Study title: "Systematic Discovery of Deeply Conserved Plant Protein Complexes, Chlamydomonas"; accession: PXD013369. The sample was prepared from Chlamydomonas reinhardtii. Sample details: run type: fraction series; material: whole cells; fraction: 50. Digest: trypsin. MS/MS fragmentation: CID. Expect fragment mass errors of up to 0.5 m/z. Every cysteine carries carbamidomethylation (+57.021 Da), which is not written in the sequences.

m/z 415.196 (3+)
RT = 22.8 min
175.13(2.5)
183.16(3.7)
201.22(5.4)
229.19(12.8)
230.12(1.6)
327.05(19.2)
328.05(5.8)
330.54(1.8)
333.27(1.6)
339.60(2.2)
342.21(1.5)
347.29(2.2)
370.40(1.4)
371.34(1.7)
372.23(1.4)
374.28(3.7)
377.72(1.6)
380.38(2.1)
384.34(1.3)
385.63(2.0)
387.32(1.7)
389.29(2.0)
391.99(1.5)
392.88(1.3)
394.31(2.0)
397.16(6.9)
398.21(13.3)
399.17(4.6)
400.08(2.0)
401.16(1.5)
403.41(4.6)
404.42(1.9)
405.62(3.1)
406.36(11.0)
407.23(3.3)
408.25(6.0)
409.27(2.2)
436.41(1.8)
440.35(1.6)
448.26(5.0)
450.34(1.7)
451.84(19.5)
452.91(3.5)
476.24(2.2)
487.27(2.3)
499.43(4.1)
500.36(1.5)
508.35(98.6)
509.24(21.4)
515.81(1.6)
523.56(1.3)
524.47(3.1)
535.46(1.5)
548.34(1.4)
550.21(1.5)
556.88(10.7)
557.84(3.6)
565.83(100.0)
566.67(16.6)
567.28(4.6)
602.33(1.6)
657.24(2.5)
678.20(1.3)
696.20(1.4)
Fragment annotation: {"y9^2": 565.83, "y8^2": 508.35, "y7^2": 451.84, "b2": 229.19, "y9-H2O^2": 556.88, "y6^2": 408.25, "a2": 201.22, "y1": 175.13}
Ranking:
- IDLSHQEMDR (confident)
PTMs: none | Monoisotopic mass: 1242.5663 Da | Share of listed intensity explained: 56% | Cleavages seen: 5 of 9 | Protein match: Zinc finger ZPR1-type domain-containing protein (CHLRE_08g372850v5, A8JEV7) | Protein's organism: Chlamydomonas reinhardtii